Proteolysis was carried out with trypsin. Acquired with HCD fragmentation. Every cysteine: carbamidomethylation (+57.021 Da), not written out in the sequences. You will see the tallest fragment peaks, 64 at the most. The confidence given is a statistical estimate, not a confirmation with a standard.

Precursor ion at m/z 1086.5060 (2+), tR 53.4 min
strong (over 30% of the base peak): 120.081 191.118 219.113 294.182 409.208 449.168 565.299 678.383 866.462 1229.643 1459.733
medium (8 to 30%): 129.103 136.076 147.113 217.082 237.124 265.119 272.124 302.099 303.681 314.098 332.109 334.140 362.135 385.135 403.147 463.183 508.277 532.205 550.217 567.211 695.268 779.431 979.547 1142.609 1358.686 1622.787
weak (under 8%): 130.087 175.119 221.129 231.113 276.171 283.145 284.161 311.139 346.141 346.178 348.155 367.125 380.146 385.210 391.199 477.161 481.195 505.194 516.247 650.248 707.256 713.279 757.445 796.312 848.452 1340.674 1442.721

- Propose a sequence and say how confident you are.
  FADDTYTESYISTIGVDFK
Assignment confidence: 0.99

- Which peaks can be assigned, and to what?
  147.113: y1, 294.182: y2, 409.208: y3, 508.277: y4, 565.299: y5, 678.383: y6, 779.431: y7, 866.462: y8, 979.547: y9, 1142.609: y10, 1229.643: y11, 1358.686: y12, 1459.733: y13, 1622.787: y14, 219.113: b2, 334.140: b3, 449.168: b4, 550.217: b5, 713.279: b6, 129.103: y1-18, 130.087: y1-17, 276.171: y2-18, 391.199: y3-18, 848.452: y8-18, 1340.674: y12-18, 532.205: b5-18, 695.268: b6-18, 796.312: b7-18, 191.118: a2, 217.082: int. DT, 237.124: int. TY-28, 265.119: int. TY, 272.124: int. GVD, 302.099: int. ADD, 314.098: int. DDT-18, 332.109: int. DDT, 362.135: int. DTY-18, 380.146: int. DTY, 385.210: int. IGVD, 403.147: int. ADDT, 481.195: int. DTYT, 120.081: imm(F), 136.076: imm(Y)

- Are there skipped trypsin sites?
  No.

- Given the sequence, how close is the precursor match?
  theoretical_mz=1086.5046; error=+1.3 ppm.